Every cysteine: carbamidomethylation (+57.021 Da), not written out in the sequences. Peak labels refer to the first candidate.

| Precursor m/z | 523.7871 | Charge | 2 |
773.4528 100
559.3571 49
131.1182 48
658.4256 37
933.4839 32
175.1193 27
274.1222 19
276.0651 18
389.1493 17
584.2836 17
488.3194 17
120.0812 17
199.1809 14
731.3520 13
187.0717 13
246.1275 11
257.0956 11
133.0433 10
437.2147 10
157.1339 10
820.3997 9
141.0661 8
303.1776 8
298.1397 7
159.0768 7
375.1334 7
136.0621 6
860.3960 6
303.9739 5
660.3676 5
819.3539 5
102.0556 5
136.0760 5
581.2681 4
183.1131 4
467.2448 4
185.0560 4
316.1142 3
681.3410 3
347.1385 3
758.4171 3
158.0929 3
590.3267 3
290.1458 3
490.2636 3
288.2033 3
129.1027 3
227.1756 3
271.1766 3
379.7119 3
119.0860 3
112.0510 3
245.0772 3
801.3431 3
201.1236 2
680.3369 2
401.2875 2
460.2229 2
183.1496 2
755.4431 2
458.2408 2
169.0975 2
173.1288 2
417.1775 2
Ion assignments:
175.1193 → y1
288.2033 → y2
401.2875 → y3
488.3194 → y4
559.3571 → y5
658.4256 → y6
773.4528 → y7
933.4839 → y8
467.2448 → y8 2+
274.1222 → b2
389.1493 → b3
158.0929 → y1-NH3
271.1766 → y2-NH3
755.4431 → y7-H2O
458.2408 → y8-H2O 2+
246.1275 → a2
141.0661 → internal-AS-H2O
159.0768 → internal-AS
173.1288 → internal-SL-CO
183.1131 → internal-SL-H2O
199.1809 → internal-LL-CO
201.1236 → internal-SL
227.1756 → internal-LL
276.0651 → internal-CD
375.1334 → internal-CDV
133.0433 → imm(C(cam))
Suggested sequence: LCDVASLLR (99%)
Modifications: only the fixed ones
Mass error: +0.6 ppm
Intensity explained: 61%
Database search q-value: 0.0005
Organism: Mus musculus
Observed mass: 1045.560 Da
Order not fixed by the main ion series: none

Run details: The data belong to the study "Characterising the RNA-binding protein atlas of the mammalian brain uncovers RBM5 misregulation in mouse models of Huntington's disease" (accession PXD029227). Organism of origin: Mus musculus. Sample conditions: material: brain hemisphere dissociated cells; genotype: wild type (R6/2 littermate); treatment: UV cross-linked (254 nm); extract: oligo(dT) pull-down of RNA-bound peptides; method: Q Exactive HF, C18 nanoLC, DDA. Protease used: trypsin. Fragmentation: HCD.